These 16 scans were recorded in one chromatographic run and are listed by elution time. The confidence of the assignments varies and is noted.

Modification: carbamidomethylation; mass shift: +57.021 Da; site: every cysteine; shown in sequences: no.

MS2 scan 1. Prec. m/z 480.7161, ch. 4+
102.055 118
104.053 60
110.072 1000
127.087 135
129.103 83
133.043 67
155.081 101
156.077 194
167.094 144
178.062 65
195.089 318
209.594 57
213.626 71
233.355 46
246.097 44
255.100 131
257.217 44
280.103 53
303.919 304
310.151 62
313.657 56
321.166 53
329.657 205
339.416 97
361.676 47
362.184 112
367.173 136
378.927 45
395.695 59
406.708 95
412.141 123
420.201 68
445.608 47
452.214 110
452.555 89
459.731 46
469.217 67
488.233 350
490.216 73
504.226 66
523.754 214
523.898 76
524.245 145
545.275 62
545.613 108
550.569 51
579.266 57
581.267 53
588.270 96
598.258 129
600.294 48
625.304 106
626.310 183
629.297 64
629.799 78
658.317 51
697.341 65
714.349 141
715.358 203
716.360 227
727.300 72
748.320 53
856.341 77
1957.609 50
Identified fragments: a1 = 102.055 | y7^2 = 395.695 | y8^2 = 459.731 | b5-H2O = 469.217 | y9^2 = 488.233 | y10^2 = 523.754 | y11-H2O^2 = 579.266 | y11^2 = 588.270 | b6-H2O = 598.258 | b7-H2O = 727.300 | b8-H2O = 856.341
Top hit: EGSRGEEEAGQEEGGSRR
Confidence: 90%
Could also be: none close
Mods: none; Monoisotopic mass: 1918.8365 Da; Species: Mus musculus

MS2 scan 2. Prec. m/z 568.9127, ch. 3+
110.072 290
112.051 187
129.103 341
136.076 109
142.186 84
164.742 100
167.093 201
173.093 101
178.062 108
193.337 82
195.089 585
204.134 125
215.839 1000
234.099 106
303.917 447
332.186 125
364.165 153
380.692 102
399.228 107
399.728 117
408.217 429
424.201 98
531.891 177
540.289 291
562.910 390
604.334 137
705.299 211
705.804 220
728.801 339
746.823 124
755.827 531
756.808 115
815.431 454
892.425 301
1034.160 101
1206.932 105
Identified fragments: imm(H) = 110.072 | y1-H2O = 129.103 | imm(Y) = 136.076 | a2 = 167.093 | b2 = 195.089 | y2 = 204.134 | y3 = 364.165 | precursor-H2O^3 = 562.910 | y12^2 = 705.299 | y12^2 iso1 = 705.804 | y13-H2O^2 = 746.823 | y13^2 = 755.827
Top hit: GHTGERPYACPDCGK
Confidence: 90%
Could also be: none close
Mods: only the fixed ones; Monoisotopic mass: 1703.7144 Da; Species: Mus musculus

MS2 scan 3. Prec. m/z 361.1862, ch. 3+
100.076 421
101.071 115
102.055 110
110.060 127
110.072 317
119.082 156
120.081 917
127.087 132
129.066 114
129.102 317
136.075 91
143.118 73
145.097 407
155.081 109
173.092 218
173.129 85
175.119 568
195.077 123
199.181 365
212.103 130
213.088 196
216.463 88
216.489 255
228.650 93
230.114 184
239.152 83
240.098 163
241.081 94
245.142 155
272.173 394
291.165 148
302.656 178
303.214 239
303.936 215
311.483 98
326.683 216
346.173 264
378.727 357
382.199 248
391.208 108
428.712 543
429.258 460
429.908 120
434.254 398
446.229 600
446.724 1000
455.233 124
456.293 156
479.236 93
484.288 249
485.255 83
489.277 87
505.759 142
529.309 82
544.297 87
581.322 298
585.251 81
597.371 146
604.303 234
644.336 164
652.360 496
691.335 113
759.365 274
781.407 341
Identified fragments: imm(Q) = 101.071 | imm(E) = 102.055 | imm(F) = 120.081 | a2 = 145.097 | b2-H2O = 155.081 | b2 = 173.092 | y1 = 175.119 | int(TQ-H2O) = 212.103 | int(TQ) = 230.114 | y4^2 = 291.165 | y2 = 303.214 | y5^2 = 326.683 | y6-H2O^2 = 382.199 | y6^2 = 391.208 | y3 = 434.254 | y7-H2O^2 = 446.229 | y7-NH3^2 = 446.724 | y7^2 = 455.233 | y8^2 = 505.759 | y4 = 581.322 | y5 = 652.360 | y6 = 781.407
Top hit: ATQEAFMKR
Confidence: 99%
Could also be: none close
Mods: none; Monoisotopic mass: 1080.5386 Da; Species: Mus musculus

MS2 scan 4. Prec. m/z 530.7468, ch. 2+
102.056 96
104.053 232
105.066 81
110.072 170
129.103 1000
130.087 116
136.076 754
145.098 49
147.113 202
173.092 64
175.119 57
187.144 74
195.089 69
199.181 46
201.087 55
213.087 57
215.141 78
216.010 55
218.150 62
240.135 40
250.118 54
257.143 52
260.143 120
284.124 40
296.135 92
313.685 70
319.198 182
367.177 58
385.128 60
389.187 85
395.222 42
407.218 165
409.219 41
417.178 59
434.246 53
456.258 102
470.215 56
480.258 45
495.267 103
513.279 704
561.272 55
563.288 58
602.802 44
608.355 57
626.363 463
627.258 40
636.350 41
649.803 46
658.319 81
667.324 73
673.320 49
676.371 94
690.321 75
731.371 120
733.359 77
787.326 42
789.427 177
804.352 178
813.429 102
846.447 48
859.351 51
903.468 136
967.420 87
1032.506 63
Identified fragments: imm(E) = 102.056 | imm(M) = 104.053 | imm(H) = 110.072 | y1-H2O = 129.103 | y1-NH3 = 130.087 | y1 = 147.113 | b3 = 385.128 | y7^2 = 407.218 | y4 = 434.246 | y5 = 563.288 | b5 = 627.258 | y6 = 676.371 | y7 = 813.429
Top hit: SCHLEVGMK
Confidence: 90%
Could also be: none close
Mods: only the fixed ones; Monoisotopic mass: 1059.4841 Da; Species: Mus musculus
Likely also present: MKETAENYLGHTAK, 3+, precursor 531.60. Ions: y2 = 218.150 | b2 = 260.143 | y3 = 319.198 | b3 = 389.187 | y4 = 456.258 | y5 = 513.279 | b5 = 561.272 | y6 = 626.363 | y7 = 789.427 | b7 = 804.352 | y8 = 903.468 | b8 = 967.420 | y9 = 1032.506

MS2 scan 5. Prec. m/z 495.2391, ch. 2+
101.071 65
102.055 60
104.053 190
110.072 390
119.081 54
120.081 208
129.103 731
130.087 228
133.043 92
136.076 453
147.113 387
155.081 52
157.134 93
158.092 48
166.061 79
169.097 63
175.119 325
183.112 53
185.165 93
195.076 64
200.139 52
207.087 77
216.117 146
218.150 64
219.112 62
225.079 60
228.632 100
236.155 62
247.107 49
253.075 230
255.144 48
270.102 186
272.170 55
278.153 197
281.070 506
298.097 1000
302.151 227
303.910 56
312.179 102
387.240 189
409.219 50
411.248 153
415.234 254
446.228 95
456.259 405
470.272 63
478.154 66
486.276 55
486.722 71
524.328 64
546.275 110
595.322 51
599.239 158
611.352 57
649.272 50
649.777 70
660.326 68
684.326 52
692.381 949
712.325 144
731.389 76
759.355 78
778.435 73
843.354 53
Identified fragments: imm(M) = 104.053 | imm(H) = 110.072 | imm(F) = 120.081 | y1-H2O = 129.103 | y1-NH3 = 130.087 | a1 = 133.043 | y1 = 147.113 | int(PG) = 155.081 | a2 = 270.102 | y2 = 278.153 | b2 = 298.097 | int(PGF) = 302.151 | int(PGFI) = 415.234 | precursor-NH3^2 = 486.722 | int(PGFIM) = 546.275 | y5 = 595.322 | b5 = 599.239 | a6 = 684.326 | y6 = 692.381 | b6 = 712.325
Top hit: CHPGFIMK
Confidence: 99%
Could also be: none close
Mods: only the fixed ones; Monoisotopic mass: 988.4623 Da; Species: Mus musculus

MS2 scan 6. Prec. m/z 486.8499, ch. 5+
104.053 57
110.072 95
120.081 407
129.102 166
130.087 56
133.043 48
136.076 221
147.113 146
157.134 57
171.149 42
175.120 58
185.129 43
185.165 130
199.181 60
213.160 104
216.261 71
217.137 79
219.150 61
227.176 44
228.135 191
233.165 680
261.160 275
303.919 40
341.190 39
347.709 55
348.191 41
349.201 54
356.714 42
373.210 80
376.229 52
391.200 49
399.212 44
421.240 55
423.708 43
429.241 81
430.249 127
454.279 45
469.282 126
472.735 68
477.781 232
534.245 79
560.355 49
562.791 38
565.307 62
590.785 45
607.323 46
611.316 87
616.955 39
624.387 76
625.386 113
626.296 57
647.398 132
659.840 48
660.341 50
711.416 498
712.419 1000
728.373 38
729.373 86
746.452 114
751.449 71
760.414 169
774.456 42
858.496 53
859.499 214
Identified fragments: imm(H) = 110.072 | y1-H2O = 129.102 | y1-NH3 = 130.087 | imm(C(cam)) = 133.043 | imm(Y) = 136.076 | y1 = 147.113 | y6^2 = 376.229 | y10^2 = 562.791 | y11^2 = 611.316 | y12^2 = 659.840 | y12^2 iso1 = 660.341 | y6 = 751.449
Top hit: IKYYAELCAPPGNSDPEHLKK
Confidence: 90%
Could also be: none close
Mods: only the fixed ones; Monoisotopic mass: 2429.2049 Da; Species: Mus musculus

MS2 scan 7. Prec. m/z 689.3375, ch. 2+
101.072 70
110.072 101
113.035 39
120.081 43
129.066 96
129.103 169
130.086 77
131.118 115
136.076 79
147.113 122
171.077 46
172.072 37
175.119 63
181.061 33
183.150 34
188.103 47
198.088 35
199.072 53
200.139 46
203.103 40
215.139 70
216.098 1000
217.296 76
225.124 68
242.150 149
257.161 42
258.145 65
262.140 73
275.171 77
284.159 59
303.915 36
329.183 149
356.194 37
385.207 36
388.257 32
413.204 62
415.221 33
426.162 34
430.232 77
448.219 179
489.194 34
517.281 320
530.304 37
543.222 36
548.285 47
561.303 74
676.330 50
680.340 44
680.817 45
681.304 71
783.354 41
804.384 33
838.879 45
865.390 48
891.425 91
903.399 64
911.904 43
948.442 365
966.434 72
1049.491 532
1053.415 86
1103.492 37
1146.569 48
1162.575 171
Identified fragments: imm(Q) = 101.072 | y1-H2O = 129.103 | y1-NH3 = 130.086 | y1 = 147.113 | a2 = 188.103 | b2-H2O = 198.088 | b2-NH3 = 199.072 | int(IT) = 215.139 | b2 = 216.098 | y2 = 262.140 | b3 = 329.183 | b4-NH3 = 413.204 | b4 = 430.232 | y3 = 448.219 | y4 = 561.303 | y5 = 676.330 | precursor-NH3^2 = 680.817 | y6 = 804.384 | y7 = 891.425 | y8 = 948.442 | y9 = 1049.491 | y10 = 1162.575
Top hit: TNITGSQDIWDK
Confidence: 99%
Could also be: none close
Mods: none; Monoisotopic mass: 1376.6572 Da; Species: Mus musculus

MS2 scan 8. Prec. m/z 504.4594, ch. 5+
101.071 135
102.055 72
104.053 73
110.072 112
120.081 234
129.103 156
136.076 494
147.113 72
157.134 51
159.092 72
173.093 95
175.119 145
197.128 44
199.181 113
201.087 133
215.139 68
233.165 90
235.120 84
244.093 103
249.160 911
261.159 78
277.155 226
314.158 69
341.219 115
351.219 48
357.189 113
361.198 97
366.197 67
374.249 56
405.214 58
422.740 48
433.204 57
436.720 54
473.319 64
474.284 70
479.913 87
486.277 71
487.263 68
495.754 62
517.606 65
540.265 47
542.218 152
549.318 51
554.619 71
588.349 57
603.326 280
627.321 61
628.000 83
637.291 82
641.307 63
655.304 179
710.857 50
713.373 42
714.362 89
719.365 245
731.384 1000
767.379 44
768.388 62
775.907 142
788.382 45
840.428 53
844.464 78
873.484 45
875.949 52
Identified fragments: imm(Q) = 101.071 | imm(E) = 102.055 | imm(H) = 110.072 | imm(F) = 120.081 | y1 = 175.119 | b2 = 235.120 | y6^2 = 351.219 | y3 = 374.249 | y4 = 473.319 | y13^3 = 479.913 | y14^3 = 517.606 | b4 = 542.218 | y5 = 588.349 | b5-H2O = 637.291 | b5 = 655.304 | y13-NH3^2 = 710.857 | y13^2 = 719.365 | b6 = 768.388 | y14^2 = 775.907 | y15^2 = 840.428 | y8 = 873.484 | y16^2 = 875.949
Top hit: HPCFIIAEIGQNHQGDIDVAKR
Confidence: 99%
Could also be: none close
Mods: only the fixed ones; Monoisotopic mass: 2517.2547 Da; Species: Mus musculus
Likely also present: YIQELWR, 2+, precursor 504.27. Ions: b2 = 277.155 | y2 = 361.198 | b3 = 405.214 | y3 = 474.284 | y4 = 603.326 | y5 = 731.384 | y6 = 844.464

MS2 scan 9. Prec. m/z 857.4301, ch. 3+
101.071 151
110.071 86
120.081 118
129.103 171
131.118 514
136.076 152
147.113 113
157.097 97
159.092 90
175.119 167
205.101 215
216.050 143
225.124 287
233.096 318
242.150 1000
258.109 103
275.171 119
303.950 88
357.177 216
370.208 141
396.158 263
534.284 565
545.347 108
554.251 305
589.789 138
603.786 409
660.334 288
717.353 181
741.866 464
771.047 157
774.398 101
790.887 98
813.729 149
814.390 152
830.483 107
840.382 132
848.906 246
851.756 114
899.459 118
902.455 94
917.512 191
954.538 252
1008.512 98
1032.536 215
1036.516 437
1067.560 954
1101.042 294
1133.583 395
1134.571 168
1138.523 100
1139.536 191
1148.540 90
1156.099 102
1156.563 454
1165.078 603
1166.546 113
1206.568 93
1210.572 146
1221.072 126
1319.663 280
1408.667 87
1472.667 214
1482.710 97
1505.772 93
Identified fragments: imm(Q) = 101.071 | y1-H2O = 129.103 | y1 = 147.113 | b2-NH3 = 225.124 | b2 = 242.150 | y2 = 275.171 | b3 = 370.208 | y6 = 774.398 | precursor-NH3^3 = 851.756 | y7 = 902.455 | y17^2 = 1036.516 | y18^2 = 1101.042 | b19-H2O^2 = 1139.536 | b19^2 = 1148.540 | y19-NH3^2 = 1156.563 | y19^2 = 1165.078
Top hit: LQQEGTENERIEQLQEQLEQK
Confidence: 90%
Could also be: none close
Mods: none; Monoisotopic mass: 2569.2620 Da; Species: Mus musculus

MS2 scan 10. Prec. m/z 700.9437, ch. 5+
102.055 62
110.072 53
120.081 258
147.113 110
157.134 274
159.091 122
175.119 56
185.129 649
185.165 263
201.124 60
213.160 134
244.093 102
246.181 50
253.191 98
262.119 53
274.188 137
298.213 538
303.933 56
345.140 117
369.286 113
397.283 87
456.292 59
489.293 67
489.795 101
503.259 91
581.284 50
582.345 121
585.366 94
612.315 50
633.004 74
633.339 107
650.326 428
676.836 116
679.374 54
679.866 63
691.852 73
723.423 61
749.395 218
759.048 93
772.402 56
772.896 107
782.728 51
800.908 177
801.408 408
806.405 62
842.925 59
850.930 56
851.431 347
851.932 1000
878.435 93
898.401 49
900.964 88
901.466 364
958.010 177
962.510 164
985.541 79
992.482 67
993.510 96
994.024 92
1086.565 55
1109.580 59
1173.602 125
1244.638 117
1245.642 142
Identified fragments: imm(E) = 102.055 | imm(H) = 110.072 | imm(F) = 120.081 | imm(W) = 159.091 | y1 = 175.119 | b5 = 581.284 | y13-H2O^2 = 676.836 | y21^3 = 759.048 | y22^3 = 782.728 | y23^3 = 806.405 | b8 = 898.401 | b18^2 = 992.482 | y22^2 = 1173.602
Top hit: HNVMVSTEWAAPNVFKDGFNPAHVEAGLYGSR
Confidence: 50%
Could also be: none close

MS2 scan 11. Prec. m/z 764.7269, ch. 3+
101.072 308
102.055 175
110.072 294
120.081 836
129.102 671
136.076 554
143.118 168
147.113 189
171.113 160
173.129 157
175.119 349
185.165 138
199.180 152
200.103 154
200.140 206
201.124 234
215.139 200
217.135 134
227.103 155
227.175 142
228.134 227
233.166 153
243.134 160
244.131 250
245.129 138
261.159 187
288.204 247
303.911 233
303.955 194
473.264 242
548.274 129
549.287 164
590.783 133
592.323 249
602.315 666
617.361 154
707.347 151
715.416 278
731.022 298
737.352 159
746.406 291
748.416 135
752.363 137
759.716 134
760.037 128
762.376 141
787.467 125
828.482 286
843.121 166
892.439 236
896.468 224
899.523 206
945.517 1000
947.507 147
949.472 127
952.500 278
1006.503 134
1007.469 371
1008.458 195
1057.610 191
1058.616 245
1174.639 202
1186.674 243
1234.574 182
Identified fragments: imm(Q) = 101.072 | imm(H) = 110.072 | imm(F) = 120.081 | y1 = 175.119 | int(GAV) = 228.134 | y2 = 288.204 | y8^2 = 473.264 | b7 = 592.323 | b8 = 707.347 | b10 = 892.439 | y8 = 945.517 | b11 = 1007.469 | y9 = 1058.616 | y10 = 1186.674 | b13 = 1234.574
Top hit: HGGAVGIDGQDVQLPFLQGDLR
Confidence: 90%
Could also be: none close
Mods: none; Monoisotopic mass: 2291.1658 Da; Species: Mus musculus

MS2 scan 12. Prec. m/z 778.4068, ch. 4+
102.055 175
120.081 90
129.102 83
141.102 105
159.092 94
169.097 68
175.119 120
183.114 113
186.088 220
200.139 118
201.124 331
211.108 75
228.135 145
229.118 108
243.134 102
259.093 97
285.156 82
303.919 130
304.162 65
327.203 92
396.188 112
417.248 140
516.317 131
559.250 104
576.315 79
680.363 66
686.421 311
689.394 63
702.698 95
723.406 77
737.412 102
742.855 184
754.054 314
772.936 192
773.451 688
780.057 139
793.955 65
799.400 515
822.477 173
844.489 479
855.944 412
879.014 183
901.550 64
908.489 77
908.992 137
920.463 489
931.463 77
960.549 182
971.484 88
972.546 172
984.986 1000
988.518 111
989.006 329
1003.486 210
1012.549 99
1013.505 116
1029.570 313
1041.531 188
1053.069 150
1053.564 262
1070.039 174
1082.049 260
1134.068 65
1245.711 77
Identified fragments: imm(E) = 102.055 | imm(W) = 159.092 | y1 = 175.119 | int(TV-H2O) = 183.114 | int(GQ) = 186.088 | int(TV) = 201.124 | int(LE) = 243.134 | int(EE) = 259.093 | y2 = 304.162 | y3 = 417.248 | y4 = 516.317 | y6 = 686.421 | b12^2 = 742.855 | y7 = 773.451 | b20^3 = 780.057 | b13^2 = 799.400 | y8 = 844.489 | b14^2 = 855.944 | b15^2 = 920.463 | y9 = 972.546 | b16^2 = 984.986 | y10-NH3 = 1012.549 | y10 = 1029.570 | b17^2 = 1041.531 | b18^2 = 1070.039 | b19^2 = 1134.068
Top hit: CRNPEWGLRDTVLLEELGQASGLVLER
Confidence: 99%
Could also be: none close
Mods: only the fixed ones; Monoisotopic mass: 3109.5979 Da; Species: Mus musculus

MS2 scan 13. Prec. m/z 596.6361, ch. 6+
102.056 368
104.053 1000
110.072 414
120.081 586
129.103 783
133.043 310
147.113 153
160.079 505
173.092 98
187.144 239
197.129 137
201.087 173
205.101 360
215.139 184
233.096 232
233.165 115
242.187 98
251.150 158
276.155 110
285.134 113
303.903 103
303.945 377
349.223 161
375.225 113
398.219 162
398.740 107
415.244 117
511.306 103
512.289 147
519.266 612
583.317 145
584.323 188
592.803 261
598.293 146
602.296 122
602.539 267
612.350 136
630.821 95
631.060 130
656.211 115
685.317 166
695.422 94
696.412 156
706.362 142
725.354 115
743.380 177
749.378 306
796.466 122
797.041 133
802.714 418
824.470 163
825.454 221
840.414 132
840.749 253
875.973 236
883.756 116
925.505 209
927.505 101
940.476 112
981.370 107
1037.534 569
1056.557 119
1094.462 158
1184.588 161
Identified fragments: imm(E) = 102.056 | imm(M) = 104.053 | imm(H) = 110.072 | imm(F) = 120.081 | y1-H2O = 129.103 | imm(C(cam)) = 133.043 | y1 = 147.113 | int(AE-CO) = 173.092 | int(TL-CO) = 187.144 | int(TL-H2O) = 197.129 | int(AE) = 201.087 | a2 = 205.101 | int(TL) = 215.139 | b2 = 233.096 | int(LK) = 242.187 | int(LH) = 251.150 | y2 = 276.155 | int(HF) = 285.134 | y3 = 375.225 | int(LHF) = 398.219 | int(LLHF) = 511.306 | y4 = 512.289 | y9^2 = 519.266 | y5 = 583.317 | y15^3 = 584.323 | y10^2 = 592.803 | y6 = 696.412 | y18^3 = 706.362 | b6 = 743.380 | y19^3 = 749.378 | y20^3 = 802.714 | y7 = 825.454 | y21^3 = 840.414 | y21^3 iso1 = 840.749 | y15^2 = 875.973 | b8 = 927.505 | y8 = 940.476 | y9 = 1037.534 | b9 = 1056.557 | y10 = 1184.588
Top hit: MTLLHFLAELCENDHPEVLKFPDELAHVEK
Confidence: 99%
Could also be: none close
Mods: only the fixed ones; Monoisotopic mass: 3573.7636 Da; Species: Mus musculus

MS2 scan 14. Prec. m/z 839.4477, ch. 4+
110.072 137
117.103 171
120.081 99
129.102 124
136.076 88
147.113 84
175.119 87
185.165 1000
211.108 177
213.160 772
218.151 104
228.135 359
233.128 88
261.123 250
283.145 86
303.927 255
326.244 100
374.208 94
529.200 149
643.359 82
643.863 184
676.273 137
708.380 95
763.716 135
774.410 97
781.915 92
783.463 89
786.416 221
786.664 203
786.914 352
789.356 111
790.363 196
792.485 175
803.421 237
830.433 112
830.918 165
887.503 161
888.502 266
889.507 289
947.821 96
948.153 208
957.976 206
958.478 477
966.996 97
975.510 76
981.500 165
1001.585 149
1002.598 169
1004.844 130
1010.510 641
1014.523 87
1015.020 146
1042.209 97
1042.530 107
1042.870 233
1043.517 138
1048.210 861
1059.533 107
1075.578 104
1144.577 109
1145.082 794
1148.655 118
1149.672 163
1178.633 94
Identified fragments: imm(H) = 110.072 | imm(F) = 120.081 | y1 = 175.119 | a2 = 185.165 | b2 = 213.160 | b3 = 326.244 | y6 = 774.410 | y7 = 887.503 | y24^3 = 947.821 | y24^3 iso1 = 948.153 | y25^3 = 981.500 | y26^3 = 1010.510 | y27^3 = 1048.210 | y9 = 1075.578
Top hit: LVLSTFSNIREELGHLQNDLTSLENDKIR
Confidence: 90%
Could also be: none close
Mods: none; Monoisotopic mass: 3353.7579 Da; Species: Mus musculus

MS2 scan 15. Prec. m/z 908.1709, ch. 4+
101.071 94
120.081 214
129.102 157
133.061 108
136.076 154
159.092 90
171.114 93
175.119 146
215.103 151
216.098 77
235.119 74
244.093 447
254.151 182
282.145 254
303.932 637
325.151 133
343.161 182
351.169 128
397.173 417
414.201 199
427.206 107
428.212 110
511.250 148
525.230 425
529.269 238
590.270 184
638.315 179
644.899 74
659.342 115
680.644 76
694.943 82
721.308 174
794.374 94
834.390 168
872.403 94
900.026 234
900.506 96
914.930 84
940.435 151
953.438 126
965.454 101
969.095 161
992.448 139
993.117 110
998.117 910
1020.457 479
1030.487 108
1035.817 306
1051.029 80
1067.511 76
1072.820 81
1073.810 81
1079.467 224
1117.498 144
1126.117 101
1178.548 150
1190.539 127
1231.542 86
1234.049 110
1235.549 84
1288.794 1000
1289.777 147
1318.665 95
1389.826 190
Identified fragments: imm(Q) = 101.071 | imm(F) = 120.081 | imm(Y) = 136.076 | int(AV) = 171.114 | y1 = 175.119 | int(VD) = 215.103 | int(DQ-CO) = 216.098 | int(DQ) = 244.093 | a3 = 254.151 | b3 = 282.145 | int(VDQ) = 343.161 | b4 = 397.173 | int(AVDQ) = 414.201 | y3 = 427.206 | int(SPKD) = 428.212 | b5 = 525.230 | y4 = 590.270 | b6 = 638.315 | y16^3 = 680.644 | y5 = 721.308 | b8-H2O = 794.374 | y6 = 834.390 | y24^3 = 969.095 | y25^3 = 998.117 | y16^2 = 1020.457 | y26^3 = 1035.817 | y8 = 1079.467 | y9 = 1178.548 | y19^2 = 1190.539 | y20^2 = 1234.049
Top hit: [Gln->pyro-Glu]-QAVDQISSGFFSPKDPDCFKDVVNMLMYHDR
Confidence: 99%
Could also be: none close
Mods: cyclisation to pyroglutamate on the N-terminus; Monoisotopic mass: 3628.6425 Da; Species: Mus musculus

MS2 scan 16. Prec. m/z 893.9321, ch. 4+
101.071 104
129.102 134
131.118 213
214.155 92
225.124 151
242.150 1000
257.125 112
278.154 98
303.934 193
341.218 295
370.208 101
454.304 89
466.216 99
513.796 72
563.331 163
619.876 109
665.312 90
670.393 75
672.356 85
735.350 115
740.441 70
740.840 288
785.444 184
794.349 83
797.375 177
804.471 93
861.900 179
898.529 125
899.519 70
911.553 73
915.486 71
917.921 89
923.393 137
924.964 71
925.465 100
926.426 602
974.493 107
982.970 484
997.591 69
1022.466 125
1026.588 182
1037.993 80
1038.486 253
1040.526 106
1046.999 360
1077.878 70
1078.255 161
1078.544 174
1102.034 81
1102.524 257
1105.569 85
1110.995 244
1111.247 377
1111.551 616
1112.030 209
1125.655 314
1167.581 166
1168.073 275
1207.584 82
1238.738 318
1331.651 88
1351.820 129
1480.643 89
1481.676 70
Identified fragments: imm(Q) = 101.071 | y8 = 915.486 | y16^2 = 924.964 | y16^2 iso1 = 925.465 | y17^2 = 974.493
Top hit: RGEDLFM[Oxidation]CMDIQLVEALCGFQKPISTLDNR
Confidence: 35%
Could also be: RGEDLFMCM[Oxidation]DIQLVEALCGFQKPISTLDNR (25%)

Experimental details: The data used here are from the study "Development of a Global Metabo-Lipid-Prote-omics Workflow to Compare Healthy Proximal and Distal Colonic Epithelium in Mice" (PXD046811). The sample was sourced from Mus musculus. Enzyme used for proteolysis: trypsin. The mass spectrometer used was Q Exactive HF-X, with HCD as the fragmentation method.